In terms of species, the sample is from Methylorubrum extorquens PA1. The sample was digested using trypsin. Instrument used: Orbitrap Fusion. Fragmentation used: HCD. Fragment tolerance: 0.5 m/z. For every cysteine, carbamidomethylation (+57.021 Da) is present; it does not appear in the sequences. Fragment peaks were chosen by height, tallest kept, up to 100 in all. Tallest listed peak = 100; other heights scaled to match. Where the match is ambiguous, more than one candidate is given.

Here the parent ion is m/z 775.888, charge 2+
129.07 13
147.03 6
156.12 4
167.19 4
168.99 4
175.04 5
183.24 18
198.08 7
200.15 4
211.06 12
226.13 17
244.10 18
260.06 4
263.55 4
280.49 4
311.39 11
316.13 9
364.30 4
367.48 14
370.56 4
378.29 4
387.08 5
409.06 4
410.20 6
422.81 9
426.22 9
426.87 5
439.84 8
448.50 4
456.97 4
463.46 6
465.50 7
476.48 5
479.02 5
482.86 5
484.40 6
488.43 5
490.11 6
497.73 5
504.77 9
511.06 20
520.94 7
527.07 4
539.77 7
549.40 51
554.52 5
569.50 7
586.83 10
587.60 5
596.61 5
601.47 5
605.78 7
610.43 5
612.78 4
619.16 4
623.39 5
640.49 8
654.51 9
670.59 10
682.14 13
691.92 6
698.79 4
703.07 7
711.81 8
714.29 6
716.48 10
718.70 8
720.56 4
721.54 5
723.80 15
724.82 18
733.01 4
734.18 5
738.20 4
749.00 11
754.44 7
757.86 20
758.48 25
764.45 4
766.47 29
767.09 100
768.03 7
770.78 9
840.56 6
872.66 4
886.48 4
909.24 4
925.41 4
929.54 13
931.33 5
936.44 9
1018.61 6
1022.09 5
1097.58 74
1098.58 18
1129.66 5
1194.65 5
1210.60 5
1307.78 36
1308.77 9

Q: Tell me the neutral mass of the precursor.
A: Mass (neutral) 1549.761 Da, computed as (m/z − 1.00728) × 2.

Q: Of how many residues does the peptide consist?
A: Number of residues: 14.

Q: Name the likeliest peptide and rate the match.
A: DKPLPAFAAEFGCK
Estimated confidence: confident
Other possibilities: none

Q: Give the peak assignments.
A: 129.07 (y1-H2O) | 147.03 (y1) | 226.13 (b2-H2O) | 244.10 (b2) | 364.30 (y3) | 426.22 (a4) | 511.06 (y4) | 549.40 (y10 2+) | 640.49 (y5) | 654.51 (y12 2+) | 718.70 (y13 2+) | 764.45 (y7-H2O) | 767.09 (parent-H2O 2+) | 840.56 (b8) | 929.54 (y8) | 1097.58 (y10) | 1098.58 (y10 M+1) | 1210.60 (y11) | 1307.78 (y12) | 1308.77 (y12 M+1)

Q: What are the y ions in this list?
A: y1, y3, y4, y5, y8, y10, y11, y12 and y13.

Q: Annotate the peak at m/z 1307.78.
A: Ion y12 is the peak at m/z 1307.78: the last 12 residues (PLPAFAAEFGCK), charge 1+.

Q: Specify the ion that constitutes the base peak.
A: You are looking at parent-H2O 2+ at m/z 767.09, which corresponds to the whole peptide after loss of water.

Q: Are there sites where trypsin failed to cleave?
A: No missed cleavages.